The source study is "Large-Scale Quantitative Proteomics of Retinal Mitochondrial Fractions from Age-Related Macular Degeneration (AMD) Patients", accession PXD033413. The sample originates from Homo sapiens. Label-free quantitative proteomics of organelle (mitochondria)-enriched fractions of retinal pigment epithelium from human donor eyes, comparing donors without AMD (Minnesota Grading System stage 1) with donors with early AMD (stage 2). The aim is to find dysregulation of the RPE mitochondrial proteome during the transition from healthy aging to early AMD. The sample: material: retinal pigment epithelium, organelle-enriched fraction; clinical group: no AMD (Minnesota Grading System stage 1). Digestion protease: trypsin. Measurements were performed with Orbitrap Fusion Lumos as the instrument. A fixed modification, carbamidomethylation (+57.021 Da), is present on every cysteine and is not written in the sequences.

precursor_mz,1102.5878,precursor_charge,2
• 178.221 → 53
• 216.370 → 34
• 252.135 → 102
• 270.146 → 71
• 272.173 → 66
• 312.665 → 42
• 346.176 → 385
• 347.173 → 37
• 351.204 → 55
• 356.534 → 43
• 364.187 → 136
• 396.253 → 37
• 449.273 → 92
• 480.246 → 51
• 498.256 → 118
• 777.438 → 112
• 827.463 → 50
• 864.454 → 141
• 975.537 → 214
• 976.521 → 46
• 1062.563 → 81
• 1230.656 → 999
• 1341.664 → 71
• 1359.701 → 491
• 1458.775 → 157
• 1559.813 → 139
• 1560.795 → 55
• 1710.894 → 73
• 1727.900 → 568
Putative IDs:
#1 LSYLPATVEPASPTPAHSLPR | almost certain, 99%
Elemental formula: C100H158N26O30
Precursor error: -1.2 ppm
Backbone bonds with an ion: 10 of 20
Residues whose order the peaks leave open: L1-Y3, P5-A6, P10-A11, P13-T14, P15-L19, P20-R21
Peak identities:
| m/z | ion |
|---|---|
| 272.173 | y2 +PR |
| 777.438 | y7 |
| 975.537 | y9 +PT |
| 1062.563 | y10 +S |
| 1230.656 | y12 +PA |
| 1359.701 | y13 +E |
| 1458.775 | y14 +V |
| 1559.813 | y15 +T |
| 1727.900 | y17 +PA |
| 864.454 | y17(2+) |
| 364.187 | b3 +LSY |
| 1710.894 | y17-NH3 |
| 346.176 | b3-H2O |
| 827.463 | b8-H2O |
| 252.135 | PAT-H2O internal |
| 270.146 | PAT internal |
| 498.256 | PATVE internal |